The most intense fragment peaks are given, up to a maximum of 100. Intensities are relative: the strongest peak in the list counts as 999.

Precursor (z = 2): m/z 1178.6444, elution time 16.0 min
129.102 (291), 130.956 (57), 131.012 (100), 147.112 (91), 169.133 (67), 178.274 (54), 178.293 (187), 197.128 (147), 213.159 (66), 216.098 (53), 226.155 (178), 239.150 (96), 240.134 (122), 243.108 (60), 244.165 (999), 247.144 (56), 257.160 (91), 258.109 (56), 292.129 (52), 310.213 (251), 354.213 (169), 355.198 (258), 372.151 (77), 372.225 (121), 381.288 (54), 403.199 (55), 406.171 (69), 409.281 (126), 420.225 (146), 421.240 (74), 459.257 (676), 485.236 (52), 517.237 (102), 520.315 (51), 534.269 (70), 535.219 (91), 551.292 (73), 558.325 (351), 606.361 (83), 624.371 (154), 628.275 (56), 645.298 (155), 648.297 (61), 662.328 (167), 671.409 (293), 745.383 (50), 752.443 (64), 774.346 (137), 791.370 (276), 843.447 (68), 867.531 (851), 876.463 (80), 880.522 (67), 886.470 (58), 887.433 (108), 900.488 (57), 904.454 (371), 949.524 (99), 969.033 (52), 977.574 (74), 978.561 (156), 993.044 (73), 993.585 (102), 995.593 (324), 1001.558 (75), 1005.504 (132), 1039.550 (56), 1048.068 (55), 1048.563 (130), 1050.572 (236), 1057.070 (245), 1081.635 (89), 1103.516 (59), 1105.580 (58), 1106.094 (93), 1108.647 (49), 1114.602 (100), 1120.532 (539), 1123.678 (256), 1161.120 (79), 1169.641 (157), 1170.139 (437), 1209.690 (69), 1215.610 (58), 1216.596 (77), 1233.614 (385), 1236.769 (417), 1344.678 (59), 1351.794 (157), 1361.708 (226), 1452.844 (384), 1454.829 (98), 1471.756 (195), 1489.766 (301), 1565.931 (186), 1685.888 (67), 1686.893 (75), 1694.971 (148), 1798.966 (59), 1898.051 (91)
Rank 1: KQYNQEITDLKQPVLVSQPK
P(correct): 99%
Molecular formula: C105H174N28O33; Share of listed intensity explained: 88%; Bonds covered: 18 of 19; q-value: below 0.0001; Organism: Mus musculus; Residues whose order the peaks leave open: P13-V14
Fragment ions: 147.112 (y1), 244.165 (y2), 372.225 (y3), 459.257 (y4), 558.325 (y5), 671.409 (y6), 867.531 (y8), 995.593 (y9), 1123.678 (y10), 1236.769 (y11), 1351.794 (y12), 1452.844 (y13), 1565.931 (y14), 1694.971 (y15), 969.033 (y17^2+), 1050.572 (y18^2+), 1114.602 (y19^2+), 257.160 (b2), 420.225 (b3), 534.269 (b4), 662.328 (b5), 791.370 (b6), 904.454 (b7), 1005.504 (b8), 1120.532 (b9), 1233.614 (b10), 1361.708 (b11), 1489.766 (b12), 745.383 (b12^2+), 1685.888 (b14), 843.447 (b14^2+), 1798.966 (b15), 1898.051 (b16), 949.524 (b16^2+), 993.044 (b17^2+), 1057.070 (b18^2+), 129.102 (y1-H2O), 226.155 (y2-H2O), 354.213 (y3-H2O), 355.198 (y3-NH3), 977.574 (y9-H2O), 978.561 (y9-NH3), 1106.094 (y19-NH3^2+), 239.150 (b2-H2O), 240.134 (b2-NH3), 403.199 (b3-NH3), 517.237 (b4-NH3), 645.298 (b5-NH3), 774.346 (b6-NH3), 887.433 (b7-NH3), 1215.610 (b10-H2O), 1216.596 (b10-NH3), 1344.678 (b11-NH3), 1471.756 (b12-H2O), 1048.068 (b18-H2O^2+), 1048.563 (b18-NH3^2+), 876.463 (a7), 1169.641 (p-H2O^2+), 1170.139 (p-NH3^2+), 169.133 (int PV-CO), 197.128 (int PV), 213.159 (int VL), 216.098 (int SQ), 243.108 (int NQ), 258.109 (int QE), 292.129 (int QY), 310.213 (int PVL), 372.151 (int NQE), 406.171 (int QYN), 409.281 (int PVLV), 485.236 (int NQEI), 535.219 (int YNQE), 624.371 (int PVLVSQ), 1686.893 (b14 iso1)

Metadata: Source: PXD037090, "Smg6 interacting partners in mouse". Taxonomy: Mus musculus. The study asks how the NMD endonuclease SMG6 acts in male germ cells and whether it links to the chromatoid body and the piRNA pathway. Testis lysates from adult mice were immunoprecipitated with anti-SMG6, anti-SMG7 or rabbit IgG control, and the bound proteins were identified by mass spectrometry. Sample conditions: material: chromatoid body from testis; genotype: control (Smg6 floxed, Ngn3-Cre negative); extract: DDX4 immunoprecipitation (chromatoid body isolation). Proteolysis was carried out with trypsin. The measurements used LTQ Orbitrap Elite as the mass spectrometer and HCD for fragmentation.